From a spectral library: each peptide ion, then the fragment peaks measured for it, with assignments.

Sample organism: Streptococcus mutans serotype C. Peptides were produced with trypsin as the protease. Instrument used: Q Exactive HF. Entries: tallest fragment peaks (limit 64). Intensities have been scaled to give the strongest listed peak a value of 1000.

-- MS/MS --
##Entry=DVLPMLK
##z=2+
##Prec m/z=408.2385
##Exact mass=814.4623
  Ion m/z       int assignment
 601.3739       194        y5
 583.3643        28
 501.3107        27
 488.2893       408        y4
 455.2643        38 int. LPML
 427.2686        35
 391.2347        67        y3
 360.1959        22
 342.1823       162  int. LPM
 324.1721        38
 260.1967       192        y2
 242.1849        35    y2-H2O
 229.1003       191   int. PM
 217.3081       132
 215.1021       277        b2
 211.1432        29   int. LP
 201.1053        69 int. PM-CO
 187.1075      1000        a2
 175.1187        22
 169.0975        34
 159.0909        20
 147.1124       136        y1
 142.0859        37
 136.0753        40
 130.0860        25    y1-NH3
 129.1022       160    y1-H2O
 127.0866        93
 120.0808       158
 116.0703        21
  88.0396        34        a1
  86.0969       618 immonium L/I
  86.0913        21
  84.0812       174 immonium K-NH3
  84.0446        31
  74.0605        23
  72.0813       311 immonium V
  70.0657       130 immonium P
Confidence in the match: 0.99

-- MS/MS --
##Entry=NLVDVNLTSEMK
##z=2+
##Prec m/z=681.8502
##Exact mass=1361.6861
  Ion m/z       int assignment
1138.5577        94
1137.5702       368
1136.5631        86
1080.5680        31
1038.5010       297
1037.4998       128
1036.4866        73        y9
1031.5417       107
1030.5442        36
 967.4824       228
 923.4656        89
 916.5155       105
 896.4449       305
 824.3981       100
 823.3973        66
 817.4583       261
 816.4526       141
 809.4128        99
 718.3965       152
 717.3883       127
 710.3462       433
 623.3101       156
 618.3145        88
 597.2745        35
 596.2792        99
 595.2726        75        y5
 566.2921        44
 543.2744        34
 503.2526        34
 495.2278        83
 494.2271        41        y4
 465.2434       136
 449.2020        78
 408.2217        79
 371.2328        33
 357.1763        81
 336.1169       161
 329.1450        65
 327.2008       134        b3
 286.1393       384
 284.1706        83
 278.1523        40        y2
 268.1658        36
 263.1385        71
 261.1553       134
 235.1435       230
 229.1176       117
 228.1342       363        b2
 221.0918       132
 201.1229       130
 200.1390      1000        a2
 183.1127       182
 175.1195        34
 171.1130       186
 155.1180       154
 147.1127        90        y1
 143.1178       234
 141.1017        64
 136.0756       936
 130.0857        36    y1-NH3
 129.1018       139    y1-H2O
 120.0812       140
 110.0713       117
 104.0529        73 immonium M
Confidence in the match: 0.99

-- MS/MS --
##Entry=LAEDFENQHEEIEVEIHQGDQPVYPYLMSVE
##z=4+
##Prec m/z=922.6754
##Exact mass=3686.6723
  Ion m/z       int assignment
2064.9419        46
2062.9180        53       b17
1925.8665        56       b16
1812.7736       123       b15
1683.7390       106       b14
1584.6532        52       b13
1556.6682        44
1556.2041        81
1455.6194       149       b12
1425.6382       249    b24 2+
1417.6528        50
1411.6252        51
1344.1161       460    b23 2+
1343.5535        86
1342.5200       168
1336.0809        90
1333.5830        43
1330.1067       113
1295.0752        45
1252.5370        45
1246.0544      1000    b21 2+
1237.5293       138 b21-NH3 2+
1237.0391        52 b21-H2O 2+
1232.5638        94
1213.5144        48       b10
1190.5536        67
1189.9960        54
1189.5253        50
1188.0443        42
1183.0057       110
1182.0238       248    b20 2+
1153.9976        97
1130.5068        45
1125.0106        44
1096.4934       120
1090.4653       103
1089.9672        57
1084.4709        79        b9
1036.4479        78
1032.4532        53
1031.9708        77    b17 2+
 907.4174       114
 838.3897       102        y7
 831.0428        89    b21 3+
 794.0230        46
 792.8361        43    b13 2+
 762.3475        48
 737.3323        45
 671.7808        44    b11 2+
 592.2904        47
 574.2656       136
 566.2297       109
 505.2480        47 int. PYLM
 465.2011        55        y4
 426.2010        91
 424.1843       128  int. YPY
 398.2078       152
 396.1910        52
 374.2063       506  int. PYL
 360.1929        45  int. PVY
 334.1599        93        y3
 314.1511       205
 300.1353        97
 261.1230       818   int. YP
Confidence in the match: 0.99

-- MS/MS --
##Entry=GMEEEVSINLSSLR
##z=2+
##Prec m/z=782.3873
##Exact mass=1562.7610
  Ion m/z       int assignment
1117.6089       387       y10
1059.5624       402
 988.5742       494        y9
 958.5181       260
 889.5083      1000        y8
 859.4472       294
 802.4755       222        y7
 689.3905       376        y6
 501.3352        95
 462.2664       142        y4
 406.1588       269
 388.1464       294
 385.2234        81
 370.1278        78
 331.2332       254
 312.1519        78
 277.1174       275
 261.0879        77
 259.1093       141
 249.1229       447
 241.0812       102
 237.1234       101
 231.1121       286
 229.1181        74
 215.1382       154
 201.1232       152
 189.0692       313        b2
 187.1439       561
 183.1121       123
 175.1190       155        y1
 175.0707        88
 161.0747       129        a2
 159.0914       113
 147.1126       128
 136.0757       541
 129.1020       385
 120.0808       395
 113.0709       321
Confidence in the match: 0.99